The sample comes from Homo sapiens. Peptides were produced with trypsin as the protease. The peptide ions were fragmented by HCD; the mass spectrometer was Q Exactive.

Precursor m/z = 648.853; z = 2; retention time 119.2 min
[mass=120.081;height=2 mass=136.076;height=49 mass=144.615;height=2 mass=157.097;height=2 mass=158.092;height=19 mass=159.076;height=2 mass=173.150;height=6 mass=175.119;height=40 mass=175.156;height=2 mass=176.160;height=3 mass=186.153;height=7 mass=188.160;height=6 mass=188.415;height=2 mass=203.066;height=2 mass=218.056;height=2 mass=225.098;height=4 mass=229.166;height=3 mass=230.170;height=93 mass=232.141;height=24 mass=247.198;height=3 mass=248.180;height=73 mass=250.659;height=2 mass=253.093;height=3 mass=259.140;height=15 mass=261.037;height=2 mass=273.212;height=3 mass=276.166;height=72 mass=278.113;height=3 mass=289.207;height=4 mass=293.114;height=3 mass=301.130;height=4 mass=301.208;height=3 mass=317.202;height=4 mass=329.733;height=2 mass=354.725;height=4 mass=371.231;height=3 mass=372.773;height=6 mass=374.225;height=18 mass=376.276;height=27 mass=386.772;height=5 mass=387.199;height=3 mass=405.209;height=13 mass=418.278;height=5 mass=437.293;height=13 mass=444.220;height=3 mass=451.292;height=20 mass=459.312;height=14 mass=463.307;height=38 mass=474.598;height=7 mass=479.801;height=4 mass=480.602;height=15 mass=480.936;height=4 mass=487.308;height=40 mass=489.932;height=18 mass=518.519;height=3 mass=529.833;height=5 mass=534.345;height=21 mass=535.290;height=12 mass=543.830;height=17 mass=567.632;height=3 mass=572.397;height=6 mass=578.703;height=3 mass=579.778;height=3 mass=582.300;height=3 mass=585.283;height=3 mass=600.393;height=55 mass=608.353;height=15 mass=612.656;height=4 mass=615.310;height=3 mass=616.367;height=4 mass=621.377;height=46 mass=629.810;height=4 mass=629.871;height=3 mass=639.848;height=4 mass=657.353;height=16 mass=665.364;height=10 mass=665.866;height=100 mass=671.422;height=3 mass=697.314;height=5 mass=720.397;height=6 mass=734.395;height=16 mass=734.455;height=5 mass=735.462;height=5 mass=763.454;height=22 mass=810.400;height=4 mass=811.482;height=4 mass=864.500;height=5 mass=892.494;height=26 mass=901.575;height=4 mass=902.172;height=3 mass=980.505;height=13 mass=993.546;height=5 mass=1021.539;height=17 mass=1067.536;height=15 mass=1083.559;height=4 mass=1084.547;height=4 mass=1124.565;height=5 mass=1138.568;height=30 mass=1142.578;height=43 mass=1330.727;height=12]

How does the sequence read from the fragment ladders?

Precursor (2+) at m/z 648.853: neutral mass 1295.691 Da.

y series | from C-terminus | start H2O + H+ (19.018):
y1 175.119: +156.101 = R
y2 276.166: +101.047 = T
y3 405.209: +129.043 = E
y5 697.314: +292.105 = a gap that may be E + Y (this step gives no order)
y6 810.400: +113.086 = L/I
y8 980.505: +170.105 = a gap that may be A + V, or G + L/I (this step gives no order)
From the last y ion to the whole peptide (MH+): 316.19 = S with the terminal +229.16

b series, read from the N-terminus, beginning at a proton (1.007):
b1 317.202: +316.195 = S with the terminal +229.16
b2 374.225: +57.023 = G
b3 487.308: +113.083 = L/I
b4 600.393: +113.085 = L/I
b5 763.454: +163.061 = Y
b6 892.494: +129.040 = E
b7 1021.539: +129.045 = E
The last b ion falls 257.15 short of MH+ minus water, which corresponds to a gap that may be R + T (this step gives no order)

Matched peptide: [TMT6plex]-SGLIYEETR. Calculated mass: 1295.692 Da. Caveat: nothing in these steps tells L from I.

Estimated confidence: firm
Fragment assignments: y(1) at 175.12 | y(2) at 276.17 | y(3) at 405.21 | y(5) at 697.31 | y(6) at 810.40 | y(8) at 980.51 | b(1) at 317.20 | b(2) at 374.23 | b(3) at 487.31 | b(4) at 600.39 | b(5) at 763.45 | b(6) at 892.49 | b(7) at 1021.54 | y(1)-NH3 at 158.09 | y(2)-NH3 at 259.14 | y(3)-H2O at 387.20 | a(1) at 289.21 | a(3) at 459.31 | a(4) at 572.40 | a(5) at 735.46 | a(6) at 864.50 | a(7) at 993.55 | precursor-H2O++ at 639.85 | imm(Y) at 136.08 | cleaved tag at 230.17